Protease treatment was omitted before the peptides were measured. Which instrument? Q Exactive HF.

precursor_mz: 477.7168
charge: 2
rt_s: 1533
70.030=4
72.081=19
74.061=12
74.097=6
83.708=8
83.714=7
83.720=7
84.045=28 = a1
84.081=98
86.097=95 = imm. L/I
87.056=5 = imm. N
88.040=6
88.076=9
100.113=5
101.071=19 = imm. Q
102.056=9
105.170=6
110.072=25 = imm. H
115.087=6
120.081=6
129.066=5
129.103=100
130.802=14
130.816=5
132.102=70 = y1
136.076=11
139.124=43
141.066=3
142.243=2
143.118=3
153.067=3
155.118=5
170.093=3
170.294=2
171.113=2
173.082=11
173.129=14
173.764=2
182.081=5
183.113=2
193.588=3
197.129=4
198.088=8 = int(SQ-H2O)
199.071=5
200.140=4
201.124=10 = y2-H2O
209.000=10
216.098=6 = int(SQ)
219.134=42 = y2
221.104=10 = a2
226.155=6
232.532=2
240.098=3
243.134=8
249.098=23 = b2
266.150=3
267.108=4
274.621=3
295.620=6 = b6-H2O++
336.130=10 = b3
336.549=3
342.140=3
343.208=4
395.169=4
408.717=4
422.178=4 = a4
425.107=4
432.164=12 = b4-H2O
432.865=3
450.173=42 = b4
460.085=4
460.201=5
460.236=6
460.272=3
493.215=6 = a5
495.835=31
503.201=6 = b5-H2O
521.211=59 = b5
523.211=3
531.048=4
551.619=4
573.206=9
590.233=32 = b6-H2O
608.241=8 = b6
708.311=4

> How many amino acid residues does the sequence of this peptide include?
Residues: 9.

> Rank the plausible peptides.
(pyro)-QHSNASQSL
Posterior probability: 0.99

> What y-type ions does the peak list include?
y1 and y2.

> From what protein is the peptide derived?
Serine/threonine-protein phosphatase 6 regulatory subunit 1 (PPP6R1, Q9UPN7), residues 207 to 215.

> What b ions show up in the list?
b2, b3, b4, b5 and b6.

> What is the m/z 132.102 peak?
The ion at m/z 132.102 is y1, corresponding to the last residue (L), charge 1+.